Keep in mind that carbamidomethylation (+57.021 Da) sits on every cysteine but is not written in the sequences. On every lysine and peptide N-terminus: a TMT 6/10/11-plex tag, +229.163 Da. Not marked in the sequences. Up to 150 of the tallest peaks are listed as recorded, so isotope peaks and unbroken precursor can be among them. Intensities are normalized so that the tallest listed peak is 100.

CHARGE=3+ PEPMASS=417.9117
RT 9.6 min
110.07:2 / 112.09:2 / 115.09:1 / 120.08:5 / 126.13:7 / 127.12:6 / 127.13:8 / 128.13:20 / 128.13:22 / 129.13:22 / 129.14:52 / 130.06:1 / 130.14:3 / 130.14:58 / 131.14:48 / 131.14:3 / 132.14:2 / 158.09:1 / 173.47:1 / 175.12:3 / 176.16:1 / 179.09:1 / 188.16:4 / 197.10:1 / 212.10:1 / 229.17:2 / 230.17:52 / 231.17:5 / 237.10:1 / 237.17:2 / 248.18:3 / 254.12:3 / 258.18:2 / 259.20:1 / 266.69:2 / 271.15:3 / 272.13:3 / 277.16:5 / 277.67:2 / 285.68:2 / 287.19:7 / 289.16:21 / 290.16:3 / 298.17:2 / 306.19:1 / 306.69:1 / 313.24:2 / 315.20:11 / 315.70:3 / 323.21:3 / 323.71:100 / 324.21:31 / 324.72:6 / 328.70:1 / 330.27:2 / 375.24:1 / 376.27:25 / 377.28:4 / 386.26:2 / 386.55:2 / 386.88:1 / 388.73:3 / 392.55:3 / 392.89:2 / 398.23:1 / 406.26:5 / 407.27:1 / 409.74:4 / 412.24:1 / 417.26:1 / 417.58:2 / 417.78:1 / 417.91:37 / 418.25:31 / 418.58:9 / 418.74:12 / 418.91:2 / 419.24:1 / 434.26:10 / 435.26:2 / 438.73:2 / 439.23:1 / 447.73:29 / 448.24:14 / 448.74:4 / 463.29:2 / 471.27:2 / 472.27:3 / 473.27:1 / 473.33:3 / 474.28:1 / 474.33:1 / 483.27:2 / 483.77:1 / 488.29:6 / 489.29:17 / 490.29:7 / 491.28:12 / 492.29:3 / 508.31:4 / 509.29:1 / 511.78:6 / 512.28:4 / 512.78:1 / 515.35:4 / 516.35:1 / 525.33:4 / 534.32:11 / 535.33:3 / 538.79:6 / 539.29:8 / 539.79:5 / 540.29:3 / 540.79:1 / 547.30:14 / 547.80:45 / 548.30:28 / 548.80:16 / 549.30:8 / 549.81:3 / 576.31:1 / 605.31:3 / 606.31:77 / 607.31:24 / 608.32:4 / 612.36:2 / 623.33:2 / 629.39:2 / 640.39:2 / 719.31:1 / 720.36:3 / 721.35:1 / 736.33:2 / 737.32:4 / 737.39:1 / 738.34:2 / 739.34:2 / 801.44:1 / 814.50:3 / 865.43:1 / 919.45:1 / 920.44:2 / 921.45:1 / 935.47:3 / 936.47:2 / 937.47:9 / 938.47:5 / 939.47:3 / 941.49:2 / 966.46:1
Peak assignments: 376.27 -> y1 +K, 266.69 -> y2^2 +R, 323.71 -> y3^2 +N, 409.74 -> y5^2 +GD, 483.27 -> y6^2 +F, 287.19 -> b1 +G, 434.26 -> b2 +F, 491.28 -> b3 +G, 606.31 -> b4 +D, 438.73 -> b6^2 +NR, 515.35 -> y2-NH3, 258.18 -> y2-NH3^2, 629.39 -> y3-NH3, 315.20 -> y3-NH3^2, 801.44 -> y5-NH3, 259.20 -> a1, 406.26 -> a2, 463.29 -> a3, 412.24 -> precursor-NH3^3, 417.91 -> precursor^3, 271.15 -> internal-NR, 112.09 -> immonium R-NH3, 120.08 -> immonium F, 230.17 -> whole tag, 126.13 -> tag reporter, 127.12 -> tag reporter, 127.13 -> tag reporter, 128.13 -> tag reporter, 128.13 -> tag reporter, 129.13 -> tag reporter, 129.14 -> tag reporter, 130.14 -> tag reporter, 130.14 -> tag reporter, 131.14 -> tag reporter, 131.14 -> tag reporter, 132.14 -> tag reporter isotope, 231.17 -> whole tag isotope, 315.70 -> y3-NH3^2 isotope, 324.21 -> y3^2 isotope, 324.72 -> y3^2 2nd isotope, 377.28 -> y1 isotope, 407.27 -> a2 isotope, 418.25 -> precursor^3 isotope, 418.58 -> precursor^3 2nd isotope, 418.91 -> precursor^3 3rd isotope, 435.26 -> b2 isotope, 483.77 -> y6^2 isotope, 516.35 -> y2-NH3 isotope, 607.31 -> b4 isotope, 608.32 -> b4 2nd isotope
Interpretation: GFGDNRK
Chance of being right: 99%
Chemical formula: C49[13C]8H92N14[15N]2O15
Calculated mass: 1250.7137 Da
Precursor mass error: -0.4 ppm
Backbone bonds with an ion: 6 of 6
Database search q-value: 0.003
Protein's organism: Chaetomium thermophilum
Observed mass: 1250.713 Da
Peptide ends: one end was not made by the enzyme

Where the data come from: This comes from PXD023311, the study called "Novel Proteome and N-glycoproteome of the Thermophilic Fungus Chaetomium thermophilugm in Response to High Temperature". In terms of species, the sample is from Thermochaetoides thermophila. Protease used: trypsin. The instrument in this experiment was Q Exactive Plus; ions were fragmented by HCD.